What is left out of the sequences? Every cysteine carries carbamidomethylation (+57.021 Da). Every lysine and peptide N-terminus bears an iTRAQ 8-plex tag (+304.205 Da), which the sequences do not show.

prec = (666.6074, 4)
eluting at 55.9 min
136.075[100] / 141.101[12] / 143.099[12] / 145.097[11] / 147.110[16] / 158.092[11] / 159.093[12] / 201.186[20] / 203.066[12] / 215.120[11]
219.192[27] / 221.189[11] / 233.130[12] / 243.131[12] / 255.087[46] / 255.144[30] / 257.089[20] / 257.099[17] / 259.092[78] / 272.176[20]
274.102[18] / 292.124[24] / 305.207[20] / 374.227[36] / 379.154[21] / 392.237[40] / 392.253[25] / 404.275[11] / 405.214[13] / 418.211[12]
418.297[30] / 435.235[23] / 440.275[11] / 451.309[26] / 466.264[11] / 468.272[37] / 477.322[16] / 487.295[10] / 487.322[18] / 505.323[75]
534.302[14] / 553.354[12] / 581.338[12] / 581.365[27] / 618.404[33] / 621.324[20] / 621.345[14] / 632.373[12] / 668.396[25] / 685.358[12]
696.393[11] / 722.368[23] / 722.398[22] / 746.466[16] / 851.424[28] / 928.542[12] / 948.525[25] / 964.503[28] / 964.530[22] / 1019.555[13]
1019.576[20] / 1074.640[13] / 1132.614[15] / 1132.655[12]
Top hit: SLLQSDALYQYILETSVYPR
Assignment confidence: 99%
Calculated mass: 2662.4161 Da
Precursor error: -5.8 ppm
Intensity explained: 36%
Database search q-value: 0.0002
Order not shown by the fragments: S1-L2, S5-D6, Y9-I12, E14-T15, P19-R20
Peak identities: 272.176 -> y2 | 435.235 -> y3 | 534.302 -> y4 | 621.345 -> y5 | 851.424 -> y7 | 964.503 -> y8 | 505.323 -> b2 | 618.404 -> b3 | 746.466 -> b4 | 948.525 -> b6 | 1019.576 -> b7 | 1132.655 -> b8 | 158.092 -> y1-NH3 | 255.144 -> y2-NH3 | 418.211 -> y3-NH3 | 487.322 -> b2-H2O | 274.102 -> internal SDA | 405.214 -> internal LYQ | 136.075 -> Y immonium

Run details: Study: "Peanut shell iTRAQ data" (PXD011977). The analysed material came from Arachis hypogaea. Proteins were cut into peptides with trypsin. These spectra were measured on TripleTOF 5600.